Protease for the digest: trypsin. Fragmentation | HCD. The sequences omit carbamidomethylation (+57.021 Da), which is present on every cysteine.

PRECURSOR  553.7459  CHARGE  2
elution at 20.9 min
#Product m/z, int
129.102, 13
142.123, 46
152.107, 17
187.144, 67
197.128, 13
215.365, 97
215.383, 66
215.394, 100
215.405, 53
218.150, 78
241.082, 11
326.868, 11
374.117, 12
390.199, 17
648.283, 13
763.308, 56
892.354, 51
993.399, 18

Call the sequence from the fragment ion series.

Converting the precursor at m/z 553.7459 (2+) to neutral mass gives 1105.477 Da.

y series (read from the C-terminus; start 19.018, water plus a proton):
y2 218.150: +199.132 = a gap that fits A + K (order open)
y4 390.199: +172.049 = a gap that fits D + G (order open)
y6 648.283: +258.084 = possibly E + E
y7 763.308: +115.025 = D
y8 892.354: +129.046 = E
y9 993.399: +101.045 = T
Beyond the last y ion, up to the whole peptide (MH+): 113.09 = L/I

That gives LTED[258.084 Da][172.049 Da][199.132 Da]; these steps do not settle the rest. L is written for L/I.

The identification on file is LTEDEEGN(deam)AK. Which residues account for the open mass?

Gap 258.084 -> EE (258.085)
Gap 172.049 -> GN(deam) (172.048)
Gap 199.132 -> AK (199.132)
Its calculated mass is 1105.478 Da, and the precursor gives 1105.477.

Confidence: 98%
Ions assigned:
129.102	y1-H2O
187.144	a2
197.128	b2-H2O
218.150	y2
374.117	internal-EDE
390.199	y4
648.283	y6
763.308	y7
892.354	y8
993.399	y9